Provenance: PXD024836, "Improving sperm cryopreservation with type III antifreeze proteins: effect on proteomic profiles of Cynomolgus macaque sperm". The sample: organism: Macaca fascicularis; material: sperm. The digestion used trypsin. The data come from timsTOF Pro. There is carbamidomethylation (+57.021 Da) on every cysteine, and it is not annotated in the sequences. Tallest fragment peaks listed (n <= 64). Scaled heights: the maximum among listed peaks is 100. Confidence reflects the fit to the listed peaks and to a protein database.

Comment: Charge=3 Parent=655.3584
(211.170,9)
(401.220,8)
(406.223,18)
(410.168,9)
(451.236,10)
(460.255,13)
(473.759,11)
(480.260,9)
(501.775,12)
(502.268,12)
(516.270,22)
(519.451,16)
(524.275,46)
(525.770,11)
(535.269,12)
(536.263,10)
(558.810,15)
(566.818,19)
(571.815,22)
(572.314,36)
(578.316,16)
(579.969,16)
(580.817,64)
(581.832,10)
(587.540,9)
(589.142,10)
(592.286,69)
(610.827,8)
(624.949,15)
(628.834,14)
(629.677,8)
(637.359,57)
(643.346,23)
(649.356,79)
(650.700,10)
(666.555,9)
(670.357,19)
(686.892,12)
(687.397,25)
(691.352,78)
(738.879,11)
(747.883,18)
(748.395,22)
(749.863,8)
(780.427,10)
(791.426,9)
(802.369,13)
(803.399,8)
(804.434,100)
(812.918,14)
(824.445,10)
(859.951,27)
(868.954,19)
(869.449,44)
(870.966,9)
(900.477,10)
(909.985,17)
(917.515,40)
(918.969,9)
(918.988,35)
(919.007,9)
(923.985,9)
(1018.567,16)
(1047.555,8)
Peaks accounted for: 406.223 y4, 535.269 y5, 592.286 y6, 691.352 y7, 804.434 y8, 917.515 y9, 1018.567 y10, 578.316 y11²⁺, 628.834 y12²⁺, 747.883 y14²⁺, 868.954 y16²⁺, 473.759 b8²⁺, 1047.555 b9, 524.275 b9²⁺, 580.817 b10²⁺, 637.359 b11²⁺, 686.892 b12²⁺, 670.357 y13-H2O²⁺, 738.879 y14-H2O²⁺, 803.399 y15-H2O²⁺, 859.951 y16-H2O²⁺, 909.985 y17-NH3²⁺, 791.426 b7-H2O, 571.815 b10-H2O²⁺, 900.477 b17-H2O²⁺, 649.356 p-H2O³⁺
Hits: {"KVLEHTTHTLLVGESATK": "almost certain, 99%"}
Modified residues: none; Bonds covered: 11 of 17; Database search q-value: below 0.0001; Precursor neutral mass: 1963.053 Da